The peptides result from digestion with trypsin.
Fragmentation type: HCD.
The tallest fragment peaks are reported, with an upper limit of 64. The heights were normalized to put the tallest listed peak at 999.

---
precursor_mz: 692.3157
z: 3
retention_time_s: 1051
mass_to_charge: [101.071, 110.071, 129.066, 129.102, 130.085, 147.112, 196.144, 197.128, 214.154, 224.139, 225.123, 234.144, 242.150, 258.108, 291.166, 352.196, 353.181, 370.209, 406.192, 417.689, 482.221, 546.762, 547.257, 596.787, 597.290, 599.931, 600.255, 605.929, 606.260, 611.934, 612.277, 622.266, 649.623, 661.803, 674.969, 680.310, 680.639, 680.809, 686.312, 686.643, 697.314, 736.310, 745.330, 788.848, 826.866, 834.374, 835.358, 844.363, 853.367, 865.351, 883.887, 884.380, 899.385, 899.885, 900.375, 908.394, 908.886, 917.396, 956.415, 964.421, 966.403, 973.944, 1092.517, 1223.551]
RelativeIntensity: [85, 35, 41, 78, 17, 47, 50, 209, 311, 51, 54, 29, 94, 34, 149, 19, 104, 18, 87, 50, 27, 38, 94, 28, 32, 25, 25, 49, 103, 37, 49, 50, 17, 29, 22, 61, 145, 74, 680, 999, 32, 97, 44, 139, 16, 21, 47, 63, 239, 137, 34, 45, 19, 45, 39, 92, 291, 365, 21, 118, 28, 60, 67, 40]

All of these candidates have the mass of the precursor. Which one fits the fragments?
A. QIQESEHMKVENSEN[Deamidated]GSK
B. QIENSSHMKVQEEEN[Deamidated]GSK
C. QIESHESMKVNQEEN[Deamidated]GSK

Best fit: A
b and y ions matched: 20 for A, 7 for B and 7 for C.

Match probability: 0.99
Peak annotations: 147.112 y1 +K, 234.144 y2 +S, 291.166 y3 +G, 406.192 y4 +N[Deamidated], 622.266 y6 +SE, 736.310 y7 +N, 865.351 y8 +E, 964.421 y9 +V, 1092.517 y10 +K, 546.762 y10 2+, 1223.551 y11 +M, 612.277 y11 2+, 680.809 y12 2+ +H, 745.330 y13 2+ +E, 788.848 y14 2+ +S, 853.367 y15 2+ +E, 917.396 y16 2+ +Q, 611.934 y16 3+, 973.944 y17 2+ +I, 242.150 b2 +QI, 370.209 b3 +Q, 129.102 y1-H2O, 130.085 y1-NH3, 844.363 y15-H2O 2+, 908.394 y16-H2O 2+, 908.886 y16-NH3 2+, 224.139 b2-H2O, 225.123 b2-NH3, 352.196 b3-H2O, 353.181 b3-NH3, 482.221 b4-NH3, 697.314 b6-H2O, 834.374 b7-H2O, 835.358 b7-NH3, 417.689 b7-H2O 2+, 966.403 b8-NH3, 547.257 b9-H2O 2+, 596.787 b10-H2O 2+, 597.290 b10-NH3 2+, 661.803 b11-NH3 2+, 826.866 b14-NH3 2+, 883.887 b15-H2O 2+, 884.380 b15-NH3 2+, 101.071 a1, 214.154 a2, 686.312 prec-H2O 3+, 686.643 prec-NH3 3+, 258.108 internal QE, 110.071 immonium H